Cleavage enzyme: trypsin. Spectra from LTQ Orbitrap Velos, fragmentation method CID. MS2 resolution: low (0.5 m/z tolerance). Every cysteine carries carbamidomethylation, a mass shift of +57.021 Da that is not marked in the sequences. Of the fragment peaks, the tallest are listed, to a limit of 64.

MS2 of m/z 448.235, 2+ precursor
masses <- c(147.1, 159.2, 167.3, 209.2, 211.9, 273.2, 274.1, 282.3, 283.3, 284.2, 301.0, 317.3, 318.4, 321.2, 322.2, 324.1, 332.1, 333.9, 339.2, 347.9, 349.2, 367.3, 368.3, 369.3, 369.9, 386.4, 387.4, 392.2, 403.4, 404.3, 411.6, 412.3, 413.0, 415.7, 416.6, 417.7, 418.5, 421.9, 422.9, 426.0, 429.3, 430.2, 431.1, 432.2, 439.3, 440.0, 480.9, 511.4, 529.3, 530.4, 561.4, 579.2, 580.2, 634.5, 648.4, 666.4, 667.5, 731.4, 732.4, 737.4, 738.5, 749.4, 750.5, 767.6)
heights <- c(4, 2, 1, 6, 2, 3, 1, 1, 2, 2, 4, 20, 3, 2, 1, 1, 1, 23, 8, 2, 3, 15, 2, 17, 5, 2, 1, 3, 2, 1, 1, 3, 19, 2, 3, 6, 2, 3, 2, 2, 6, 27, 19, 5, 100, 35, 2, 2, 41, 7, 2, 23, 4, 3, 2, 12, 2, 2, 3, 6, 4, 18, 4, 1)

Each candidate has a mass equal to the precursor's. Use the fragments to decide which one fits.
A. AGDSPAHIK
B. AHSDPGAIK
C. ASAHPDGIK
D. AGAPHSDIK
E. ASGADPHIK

C
Per candidate, the matched b and y ions number 6 for A, 8 for B, 13 for C, 5 for D and 7 for E.

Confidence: confident, 99%
Labelled peaks: 147.1 y1 | 159.2 b2 | 317.3 y3 | 333.9 y6^2+ | 339.2 a4 | 349.2 b4-18 | 367.3 b4 | 368.3 b4 M+1 | 369.3 y7^2+ | 413.0 y8^2+ | 439.3 precursor-18^2+ | 511.4 y5-18 | 529.3 y5 | 530.4 y5 M+1 | 579.2 b6 | 580.2 b6 M+1 | 666.4 y6 | 667.5 y6 M+1 | 731.4 b8-18 | 737.4 y7 | 738.5 y7 M+1 | 749.4 b8 | 750.5 b8 M+1